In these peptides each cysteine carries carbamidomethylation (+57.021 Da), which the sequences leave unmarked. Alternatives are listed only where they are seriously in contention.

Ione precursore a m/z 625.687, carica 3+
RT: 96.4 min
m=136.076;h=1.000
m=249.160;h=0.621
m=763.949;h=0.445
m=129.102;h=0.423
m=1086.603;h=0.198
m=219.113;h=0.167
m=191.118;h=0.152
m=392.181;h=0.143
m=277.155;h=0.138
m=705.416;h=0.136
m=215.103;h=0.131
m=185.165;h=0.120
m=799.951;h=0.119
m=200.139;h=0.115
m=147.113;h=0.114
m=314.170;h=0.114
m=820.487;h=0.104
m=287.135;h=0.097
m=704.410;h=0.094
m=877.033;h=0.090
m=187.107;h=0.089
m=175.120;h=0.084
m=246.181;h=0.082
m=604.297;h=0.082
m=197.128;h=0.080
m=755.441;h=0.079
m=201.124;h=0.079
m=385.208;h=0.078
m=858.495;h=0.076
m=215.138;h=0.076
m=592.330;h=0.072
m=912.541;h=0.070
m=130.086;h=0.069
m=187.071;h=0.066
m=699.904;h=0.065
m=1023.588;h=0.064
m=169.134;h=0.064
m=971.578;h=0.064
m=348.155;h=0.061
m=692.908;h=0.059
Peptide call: YLDVVAKDLDEALALVK
Est. probability: 99%
Alternative assignments: none
PTMs: none | Explained intensity: 61% | Backbone bonds with an ion: 8 of 16 | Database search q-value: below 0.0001 | Taxon: Myxococcus xanthus | Neutral mass: 1874.039 Da | Order taken from the database: Y1-L2, V5-K7, D10-L15
Interpreted peaks:
129.102,y(1)-H2O
130.086,y(1)-NH3
136.076,immonium Y
147.113,y(1)
187.107,internal-DV-CO
200.139,internal-AK
215.103,internal-DV
246.181,y(2)
249.160,a(2)
277.155,b(2)
314.170,internal-DVV
385.208,internal-DVVA
392.181,b(3)
692.908,y(13)++
799.951,y(15)++
858.495,y(8)
971.578,y(9)
1086.603,y(10)

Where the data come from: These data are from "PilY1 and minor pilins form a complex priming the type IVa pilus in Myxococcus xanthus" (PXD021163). Species sampled: Myxococcus xanthus DK 1622. Conditions of this sample: strain: DK1622 derivative. Proteins were subjected to digestion with trypsin. Acquired on Q Exactive.